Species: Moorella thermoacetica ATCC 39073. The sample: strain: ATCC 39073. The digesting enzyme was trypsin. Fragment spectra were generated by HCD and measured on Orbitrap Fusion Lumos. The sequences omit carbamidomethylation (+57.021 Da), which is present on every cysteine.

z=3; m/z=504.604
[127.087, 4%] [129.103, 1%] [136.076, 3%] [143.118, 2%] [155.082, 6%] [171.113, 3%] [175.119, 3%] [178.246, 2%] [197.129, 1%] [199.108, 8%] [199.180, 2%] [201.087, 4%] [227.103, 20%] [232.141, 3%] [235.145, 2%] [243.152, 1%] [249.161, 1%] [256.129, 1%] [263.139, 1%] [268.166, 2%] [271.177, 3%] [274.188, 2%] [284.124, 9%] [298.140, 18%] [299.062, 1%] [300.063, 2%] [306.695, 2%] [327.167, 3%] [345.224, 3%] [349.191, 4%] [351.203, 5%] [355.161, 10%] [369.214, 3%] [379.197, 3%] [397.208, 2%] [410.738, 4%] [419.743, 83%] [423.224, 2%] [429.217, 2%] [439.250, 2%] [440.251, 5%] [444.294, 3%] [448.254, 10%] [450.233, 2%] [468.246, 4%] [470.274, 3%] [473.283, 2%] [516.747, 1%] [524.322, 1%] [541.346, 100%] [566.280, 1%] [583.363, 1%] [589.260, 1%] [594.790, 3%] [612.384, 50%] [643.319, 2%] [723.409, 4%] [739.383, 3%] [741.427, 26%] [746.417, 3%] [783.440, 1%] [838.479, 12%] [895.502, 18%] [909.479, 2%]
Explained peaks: 175.119 is y1 +R; 243.152 is y4^2+ +GRP; 349.191 is y6^2+ +PD; 516.747 is y9^2+ +GYD; 566.280 is y10^2+ +V; 594.790 is y11^2+ +G; 643.319 is y12^2+ +P; 429.217 is y12^3+; 199.180 is a2; 136.076 is imm Y
Best candidate: LLPGVGYDPDGRPR [0.90]
Mods: none
Elemental formula: C67H106N20O20
Likely co-fragmented peptide: LGPEAPVLGR (2+), giving 171.113 is b2; 232.141 is y2; 268.166 is b3; 345.224 is y3; 397.208 is b4; 444.294 is y4; 468.246 is b5; 541.346 is y5; 612.384 is y6; 741.427 is y7; 838.479 is y8; 895.502 is y9